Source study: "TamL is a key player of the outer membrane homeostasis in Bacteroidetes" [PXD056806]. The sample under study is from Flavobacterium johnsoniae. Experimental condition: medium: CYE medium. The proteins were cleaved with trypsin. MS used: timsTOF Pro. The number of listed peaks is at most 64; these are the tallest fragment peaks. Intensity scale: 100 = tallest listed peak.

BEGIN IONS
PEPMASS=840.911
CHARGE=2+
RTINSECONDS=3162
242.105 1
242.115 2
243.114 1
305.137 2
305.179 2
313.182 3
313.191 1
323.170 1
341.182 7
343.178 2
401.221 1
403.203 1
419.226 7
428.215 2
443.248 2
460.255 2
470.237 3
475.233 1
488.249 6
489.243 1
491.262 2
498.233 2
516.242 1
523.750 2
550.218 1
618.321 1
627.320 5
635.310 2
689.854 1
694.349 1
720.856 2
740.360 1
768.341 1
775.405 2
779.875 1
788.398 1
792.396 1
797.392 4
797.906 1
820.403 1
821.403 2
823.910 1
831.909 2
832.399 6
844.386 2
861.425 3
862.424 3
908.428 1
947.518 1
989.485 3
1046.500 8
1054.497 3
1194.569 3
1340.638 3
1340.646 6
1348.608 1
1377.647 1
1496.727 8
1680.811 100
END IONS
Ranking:
  SPGVFFGQSFHANGTK (99%)
Modifications: none
Matched intensity: 79%
Cleavages seen: 11 of 15
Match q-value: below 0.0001
Protein match: DNA-directed RNA polymerase subunit beta (rpoB, A5FIJ3)
Residues: 149-164
Neutral mass: 1679.807 Da
Order not shown by the fragments: S9-F10, H11-A12, G14-K16
Interpreted peaks:
* 305.179 = y3 +GTK
* 419.226 = y4 +N
* 627.320 = y6 +HA
* 861.425 = y8 +SF
* 989.485 = y9 +Q
* 1046.500 = y10 +G
* 523.750 = y10++
* 1340.638 = y12 +FF
* 1496.727 = y14 +GV
* 797.392 = y15++ +P
* 242.115 = b3 +SPG
* 341.182 = b4 +V
* 488.249 = b5 +F
* 635.310 = b6 +F
* 820.403 = b8 +GQ
* 1054.497 = b10 +SF
* 401.221 = y4-H2O
* 844.386 = y8-NH3
* 740.360 = y14-NH3++
* 788.398 = y15-H2O++
* 323.170 = b4-H2O
* 470.237 = b5-H2O
* 460.255 = a5
* 831.909 = p-H2O++
* 832.399 = p-NH3++
* 1680.811 = p
* 862.424 = y8 isotope